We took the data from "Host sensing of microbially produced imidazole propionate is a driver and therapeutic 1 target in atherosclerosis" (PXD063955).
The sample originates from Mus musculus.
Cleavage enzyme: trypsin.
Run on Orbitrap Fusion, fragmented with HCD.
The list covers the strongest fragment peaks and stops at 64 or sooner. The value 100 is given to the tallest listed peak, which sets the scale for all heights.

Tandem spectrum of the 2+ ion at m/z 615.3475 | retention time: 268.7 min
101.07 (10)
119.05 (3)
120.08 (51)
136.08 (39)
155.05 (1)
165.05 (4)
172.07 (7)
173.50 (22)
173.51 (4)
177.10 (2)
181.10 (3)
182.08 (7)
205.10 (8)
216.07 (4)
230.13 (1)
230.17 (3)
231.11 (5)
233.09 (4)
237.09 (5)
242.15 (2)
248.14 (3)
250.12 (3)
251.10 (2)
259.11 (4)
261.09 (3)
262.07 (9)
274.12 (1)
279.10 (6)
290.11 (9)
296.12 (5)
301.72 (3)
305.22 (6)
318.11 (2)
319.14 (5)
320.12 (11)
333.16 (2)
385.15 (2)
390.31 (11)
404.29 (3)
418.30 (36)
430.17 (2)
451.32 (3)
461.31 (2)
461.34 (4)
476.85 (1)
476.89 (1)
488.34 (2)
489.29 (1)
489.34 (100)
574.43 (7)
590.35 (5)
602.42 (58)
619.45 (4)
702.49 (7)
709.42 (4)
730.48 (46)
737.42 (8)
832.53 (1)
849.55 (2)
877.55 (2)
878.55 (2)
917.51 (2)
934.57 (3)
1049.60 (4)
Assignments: 489.34 = b2; 602.42 = b3; 120.08 = immonium F; 730.48 = b4; 136.08 = immonium Y; 418.30 = b1; 390.31 = a1; 101.07 = immonium Q; 205.10 = internal-FG; 182.08 = y1; 574.43 = a3; 172.07 = internal-GN; 702.49 = a4; 279.10 = y2-NH3; 305.22 = tag ion; 296.12 = y2; 319.14 = internal-FGN; 461.34 = a2; 934.57 = b6; 877.55 = b5; 878.55 = b5 M+1; 849.55 = a5; 242.15 = internal-IQ; 177.10 = internal-FG-CO; 333.16 = internal-QFG
Match: (tmtpro)-LAIQFGNY, 0.99
Modifications: a TMTpro tag on the N-terminus
Formula: C52[13C]7H89N11[15N]2O15
Monoisotopic mass: 1228.6777 Da
Precursor error: +2.3 ppm
Explained intensity: 74%
Bond coverage: 7 of 7
Precursor neutral mass: 1228.680 Da
Termini: one end was not made by the enzyme
Order not shown by the fragments: none